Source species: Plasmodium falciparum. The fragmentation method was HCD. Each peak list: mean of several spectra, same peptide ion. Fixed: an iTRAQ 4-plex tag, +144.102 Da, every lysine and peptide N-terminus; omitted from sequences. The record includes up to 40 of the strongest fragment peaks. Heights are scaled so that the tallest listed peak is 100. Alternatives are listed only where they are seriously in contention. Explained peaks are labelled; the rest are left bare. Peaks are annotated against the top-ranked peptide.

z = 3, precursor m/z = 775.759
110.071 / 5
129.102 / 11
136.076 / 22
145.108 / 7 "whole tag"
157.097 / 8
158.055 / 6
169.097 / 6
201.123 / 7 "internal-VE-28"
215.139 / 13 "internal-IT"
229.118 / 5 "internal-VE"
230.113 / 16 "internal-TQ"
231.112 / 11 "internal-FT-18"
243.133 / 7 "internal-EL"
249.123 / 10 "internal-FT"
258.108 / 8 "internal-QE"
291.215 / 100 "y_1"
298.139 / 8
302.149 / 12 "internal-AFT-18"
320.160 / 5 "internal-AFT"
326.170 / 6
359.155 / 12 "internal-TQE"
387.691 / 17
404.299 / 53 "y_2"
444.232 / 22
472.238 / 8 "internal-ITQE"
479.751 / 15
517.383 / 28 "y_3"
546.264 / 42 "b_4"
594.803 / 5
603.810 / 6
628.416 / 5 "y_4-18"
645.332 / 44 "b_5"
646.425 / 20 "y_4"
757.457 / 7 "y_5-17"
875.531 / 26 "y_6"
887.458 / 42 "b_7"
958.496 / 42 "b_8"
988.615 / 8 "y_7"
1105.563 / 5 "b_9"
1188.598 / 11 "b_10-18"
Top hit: DATNVELAFTMITQELIK
Confidence: 0.99
Close rivals: nothing close
Mods: only the fixed ones; Calculated monoisotopic mass: 2324.2541 Da; Intensity explained: 80%; Bond coverage: 11 of 17